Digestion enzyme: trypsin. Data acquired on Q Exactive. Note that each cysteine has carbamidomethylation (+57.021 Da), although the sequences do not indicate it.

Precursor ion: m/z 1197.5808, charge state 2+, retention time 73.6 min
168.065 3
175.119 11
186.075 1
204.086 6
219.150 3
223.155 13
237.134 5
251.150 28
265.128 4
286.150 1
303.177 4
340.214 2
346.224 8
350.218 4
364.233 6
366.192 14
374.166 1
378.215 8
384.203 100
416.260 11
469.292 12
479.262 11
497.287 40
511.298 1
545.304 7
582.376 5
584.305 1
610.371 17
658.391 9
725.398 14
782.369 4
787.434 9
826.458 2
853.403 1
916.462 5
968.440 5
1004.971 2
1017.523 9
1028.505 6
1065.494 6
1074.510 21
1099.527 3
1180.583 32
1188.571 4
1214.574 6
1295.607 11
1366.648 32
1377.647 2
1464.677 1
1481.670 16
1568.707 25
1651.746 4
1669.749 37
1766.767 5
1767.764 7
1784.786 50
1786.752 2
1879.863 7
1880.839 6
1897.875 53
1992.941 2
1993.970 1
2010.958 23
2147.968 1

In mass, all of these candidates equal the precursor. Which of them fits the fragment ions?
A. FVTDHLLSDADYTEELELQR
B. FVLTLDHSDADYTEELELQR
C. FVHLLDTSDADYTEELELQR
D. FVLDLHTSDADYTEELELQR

Answer: C (FVHLLDTSDADYTEELELQR). How many b and y ions does each candidate match? 20 for A, 21 for B, 27 for C and 22 for D.

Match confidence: confident, 99%
Assignments: y1 at 175.119, y2 at 303.177, y3 at 416.260, y4 at 545.304, y5 at 658.391, y6 at 787.434, y7 at 916.462, y8 at 1017.523, y9 at 1180.583, y10 at 1295.607, y11 at 1366.648, y12 at 1481.670, y13 at 1568.707, y14 at 1669.749, y15 at 1784.786, y16 at 1897.875, y17 at 2010.958, y18++ at 1074.510, b3 at 384.203, b4 at 497.287, b5 at 610.371, b6 at 725.398, b7 at 826.458, b9 at 1028.505, b10 at 1099.527, b11 at 1214.574, b12 at 1377.647, y2-NH3 at 286.150, y14-H2O at 1651.746, y15-H2O at 1766.767, y15-NH3 at 1767.764, y16-H2O at 1879.863, y16-NH3 at 1880.839, y17-H2O at 1992.941, y18-H2O++ at 1065.494, b3-H2O at 366.192, a2 at 219.150, a4 at 469.292, a5 at 582.376, parent-H2O++ at 1188.571, int. HL-CO at 223.155, int. VH at 237.134, int. HL at 251.150, int. VHL at 350.218, int. HLL at 364.233, int. HLLD at 479.262